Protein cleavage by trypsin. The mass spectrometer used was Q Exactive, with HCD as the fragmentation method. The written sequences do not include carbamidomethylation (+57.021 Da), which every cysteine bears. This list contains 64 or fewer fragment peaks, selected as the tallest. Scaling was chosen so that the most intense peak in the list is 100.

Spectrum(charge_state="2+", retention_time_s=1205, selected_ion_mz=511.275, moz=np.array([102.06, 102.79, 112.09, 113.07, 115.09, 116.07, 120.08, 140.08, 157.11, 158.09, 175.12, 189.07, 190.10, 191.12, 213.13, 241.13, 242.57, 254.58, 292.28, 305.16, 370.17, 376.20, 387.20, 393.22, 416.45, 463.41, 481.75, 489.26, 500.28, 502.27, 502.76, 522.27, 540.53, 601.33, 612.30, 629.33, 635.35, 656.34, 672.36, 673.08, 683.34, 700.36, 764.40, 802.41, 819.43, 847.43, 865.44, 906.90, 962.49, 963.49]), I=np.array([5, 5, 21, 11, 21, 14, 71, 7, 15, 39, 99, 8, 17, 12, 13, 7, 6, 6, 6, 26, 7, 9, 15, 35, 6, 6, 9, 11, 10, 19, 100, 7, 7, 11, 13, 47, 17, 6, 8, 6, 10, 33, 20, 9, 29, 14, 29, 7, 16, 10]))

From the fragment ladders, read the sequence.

A neutral mass of 1020.535 Da follows from the precursor at m/z 511.275 with charge 2+.

The y ions, taken from the C-terminus, build up from water plus a proton (19.018):
y1 175.12: +156.10 = R
y3 393.22: +218.10 = a gap that fits A + F (order open)
y4 522.27: +129.05 = E
y5 635.35: +113.08 = L/I
y6 764.40: +129.05 = E
y7 865.44: +101.04 = T
The gap from the last y ion to the whole peptide (MH+) is 156.10, which corresponds to R

With a proton (1.007) as the starting point, the b ladder from the N-terminus reads:
b? 387.20: +386.19 = a gap, left open
b? 500.28: +113.08 = L/I
b? 629.33: +129.05 = E
b? 700.36: +71.03 = A
b? 847.43: +147.07 = F
Remainder from the last b ion to MH+ minus water: 156.10 = R

Spectrum assigned to RTELEAFR (calc. 1020.535 Da). Note that the steps do not separate L from I.

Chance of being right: 0.99
Fragment annotation:
ion	m/z
prec-NH3++	502.76
y1	175.12
imm F	120.08
b5	629.33
y1-NH3	158.09
y3	393.22
b6	700.36
a7	819.43
y7	865.44
y2-NH3	305.16
imm R-NH3	112.09
y6	764.40
prec-H2O++	502.27
y5	635.35
y1-H2O	157.11
b3	387.20
b7	847.43
b5-NH3	612.30
a5	601.33
b6-NH3	683.34
b4	500.28
y3-NH3	376.20
b3-NH3	370.17
y4	522.27
b2-NH3	241.13
imm E	102.06